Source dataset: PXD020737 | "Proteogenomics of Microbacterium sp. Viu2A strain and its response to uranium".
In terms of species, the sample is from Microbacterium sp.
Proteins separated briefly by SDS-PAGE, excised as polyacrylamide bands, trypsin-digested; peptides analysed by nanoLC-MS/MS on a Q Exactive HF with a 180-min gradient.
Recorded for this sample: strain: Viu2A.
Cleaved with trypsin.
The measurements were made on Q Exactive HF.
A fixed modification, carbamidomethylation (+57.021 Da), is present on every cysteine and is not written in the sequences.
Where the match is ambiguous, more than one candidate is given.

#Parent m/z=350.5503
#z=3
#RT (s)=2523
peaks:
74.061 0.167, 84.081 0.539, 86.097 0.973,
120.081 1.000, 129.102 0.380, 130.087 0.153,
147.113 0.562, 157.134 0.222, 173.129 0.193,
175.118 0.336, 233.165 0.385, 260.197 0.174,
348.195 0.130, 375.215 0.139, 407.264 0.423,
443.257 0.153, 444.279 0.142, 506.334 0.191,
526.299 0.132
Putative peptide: KQSVTVFLK
Confidence: confident, 99%
Mods: none
Theoretical neutral mass: 1048.6281 Da
Precursor error: +0.9 ppm
Intensity explained: 78%
Bonds covered: 5 of 8
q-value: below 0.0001
Neutral mass: 1048.629 Da
Residues the ladder does not order: K1-V4
Peak labels: y1++ 74.061; immonium K-NH3 84.081; immonium L/I 86.097; b2-H2O++ 120.081; y1-H2O 129.102; y1-NH3 130.087; y1 147.113; y2 260.197; internal TVF 348.195; y3 407.264; b4 443.257; y4 506.334; b5-H2O 526.299